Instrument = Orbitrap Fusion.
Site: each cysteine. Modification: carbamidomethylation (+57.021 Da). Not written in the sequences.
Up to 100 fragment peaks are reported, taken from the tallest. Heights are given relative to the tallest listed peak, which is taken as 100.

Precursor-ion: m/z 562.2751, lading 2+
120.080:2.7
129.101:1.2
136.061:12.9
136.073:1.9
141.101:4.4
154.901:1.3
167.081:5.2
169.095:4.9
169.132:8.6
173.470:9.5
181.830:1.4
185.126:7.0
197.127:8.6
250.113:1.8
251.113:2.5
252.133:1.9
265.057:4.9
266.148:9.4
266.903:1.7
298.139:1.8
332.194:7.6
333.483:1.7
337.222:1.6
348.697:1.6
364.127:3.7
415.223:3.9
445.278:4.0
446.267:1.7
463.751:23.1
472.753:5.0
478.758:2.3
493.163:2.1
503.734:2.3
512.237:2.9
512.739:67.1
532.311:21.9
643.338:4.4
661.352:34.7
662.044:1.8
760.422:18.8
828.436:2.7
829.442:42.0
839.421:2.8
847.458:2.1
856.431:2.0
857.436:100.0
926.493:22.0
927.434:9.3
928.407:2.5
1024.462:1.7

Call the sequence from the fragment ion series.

The precursor appears at m/z 562.2751 with charge 2+; its neutral mass is 1122.536 Da.

y ions, from the C-terminus, starting at water plus a proton (19.018):
y1 185.126: +166.108 = R(+10.01)
y2 332.194: +147.068 = F
y3 445.278: +113.084 = L/I
y4 532.311: +87.033 = S
y5 661.352: +129.041 = E
y6 760.422: +99.070 = V
y 1024.462: +264.040 = an unassigned stretch
Delta (MH+ - last y): 99.08 = V

Here is the b series, read from the N-terminus and starting from a proton (1.007):
b2 197.127: +196.120 = possibly P + V
b3 364.127: +167.000 = S(+79.97)

Joining the ladders at b 197.127 and y 1024.462: 97.04 = P

The spectrum matches VPS(ph)VESLFR(+10), whose calculated mass is 1122.535 Da. The masses do not tell L from I, so that choice is not read from the ladders.

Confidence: 0.99
Fragment annotation:
m/z 120.080: immonium F
m/z 169.132: a2
m/z 185.126: y1
m/z 197.127: b2
m/z 265.057: int. PS(ph)
m/z 266.148: b3-H3PO4
m/z 332.194: y2
m/z 364.127: b3
m/z 415.223: y7-H3PO4^2+
m/z 445.278: y3
m/z 463.751: y8-H3PO4^2+
m/z 493.163: int. PS(ph)VE
m/z 503.734: y8-H2O^2+
m/z 512.739: y8^2+
m/z 532.311: y4
m/z 643.338: y5-H2O
m/z 661.352: y5
m/z 760.422: y6
m/z 829.442: y7-H3PO4
m/z 926.493: y8-H3PO4
m/z 1024.462: y8